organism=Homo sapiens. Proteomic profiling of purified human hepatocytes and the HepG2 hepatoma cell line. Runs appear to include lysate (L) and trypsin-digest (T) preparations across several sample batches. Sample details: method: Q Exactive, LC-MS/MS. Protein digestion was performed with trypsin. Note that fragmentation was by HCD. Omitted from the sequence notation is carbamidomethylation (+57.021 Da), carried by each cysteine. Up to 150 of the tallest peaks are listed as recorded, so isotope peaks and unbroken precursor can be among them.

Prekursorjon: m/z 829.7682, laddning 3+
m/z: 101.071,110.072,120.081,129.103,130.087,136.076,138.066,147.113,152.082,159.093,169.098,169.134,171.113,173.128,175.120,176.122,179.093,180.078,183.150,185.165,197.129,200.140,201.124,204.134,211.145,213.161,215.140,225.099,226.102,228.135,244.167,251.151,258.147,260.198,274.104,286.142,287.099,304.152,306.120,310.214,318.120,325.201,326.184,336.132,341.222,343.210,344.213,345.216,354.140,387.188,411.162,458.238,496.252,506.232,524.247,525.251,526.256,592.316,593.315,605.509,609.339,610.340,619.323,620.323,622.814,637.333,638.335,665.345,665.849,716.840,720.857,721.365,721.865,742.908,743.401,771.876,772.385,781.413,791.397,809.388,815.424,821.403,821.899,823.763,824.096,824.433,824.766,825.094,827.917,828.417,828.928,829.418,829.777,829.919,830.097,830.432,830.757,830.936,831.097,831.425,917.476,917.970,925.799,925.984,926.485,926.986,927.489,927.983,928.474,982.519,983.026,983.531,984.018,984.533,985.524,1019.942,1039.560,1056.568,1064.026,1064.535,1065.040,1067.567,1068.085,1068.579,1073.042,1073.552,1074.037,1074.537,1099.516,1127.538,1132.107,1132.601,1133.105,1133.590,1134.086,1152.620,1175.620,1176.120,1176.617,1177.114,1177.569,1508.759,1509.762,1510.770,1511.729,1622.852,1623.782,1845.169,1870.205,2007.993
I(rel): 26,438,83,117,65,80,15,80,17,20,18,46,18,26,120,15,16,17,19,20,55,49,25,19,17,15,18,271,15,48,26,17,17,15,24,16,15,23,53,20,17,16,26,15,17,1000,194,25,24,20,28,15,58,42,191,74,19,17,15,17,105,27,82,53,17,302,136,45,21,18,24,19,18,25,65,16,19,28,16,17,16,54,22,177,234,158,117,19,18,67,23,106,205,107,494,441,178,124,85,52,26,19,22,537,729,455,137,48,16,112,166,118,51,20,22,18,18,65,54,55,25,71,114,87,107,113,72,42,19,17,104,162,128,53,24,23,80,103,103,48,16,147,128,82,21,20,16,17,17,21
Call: HSEGLLPVITPMAGNQRVEDPAR (prob. 99%)
Theoretical neutral mass: 2486.2700 Da; Explained intensity: 64%; From protein: Sodium-coupled neutral amino acid transporter 3 (SLC38A3, Q99624); Residues whose order the peaks leave open: P7-V8, I9-T10, P11-E19, P21-A22
Peak assignments:
y1	175.12
y3	343.21
y4	458.24
y13 2+	720.86
y15 2+	827.92
y17 2+	925.98
y18 2+	982.52
y20 2+	1067.57
y21 2+	1132.11
y22 2+	1175.62
b2	225.10
b3	354.14
b4	411.16
b5	524.25
b6	637.33
b20 2+	1073.04
y3-H2O	325.20
y3-NH3	326.18
y17-NH3 2+	917.48
b3-H2O	336.13
b5-H2O	506.23
b6-H2O	619.32
b20-H2O 2+	1064.03
a5	496.25
a6	609.34
precursor-H2O 3+	823.76
int PA	169.10
int PV-CO	169.13
int GL	171.11
int LP-CO	183.15
int VI-CO	185.17
int PV	197.13
int LP	211.15
int VI	213.16
int IT	215.14
int SEG	274.10
int LPV	310.21
int SEGL	387.19
Imm-Q	101.07
Imm-H	110.07
y1 M+1	176.12
b2 M+1	226.10
y3 M+1	344.21
y3 M+2	345.22
b5 M+1	525.25
b5 M+2	526.26
a6 M+1	610.34
b6-H2O M+1	620.32
b6 M+1	638.34
y13 2+ M+1	721.37
y13 2+ M+2	721.87
precursor-H2O 3+ M+1	824.10
precursor-H2O 3+ M+2	824.43
precursor-H2O 3+ M+3	824.77
y17-NH3 2+ M+1	917.97
y17 2+ M+1	926.49
y17 2+ M+2	926.99
y17 2+ M+3	927.49
y18 2+ M+1	983.03
y18 2+ M+2	983.53
b20-H2O 2+ M+1	1064.54
b20-H2O 2+ M+2	1065.04
b20 2+ M+1	1073.55
y21 2+ M+1	1132.60
y21 2+ M+2	1133.11
y22 2+ M+1	1176.12
y22 2+ M+2	1176.62
y22 2+ M+3	1177.11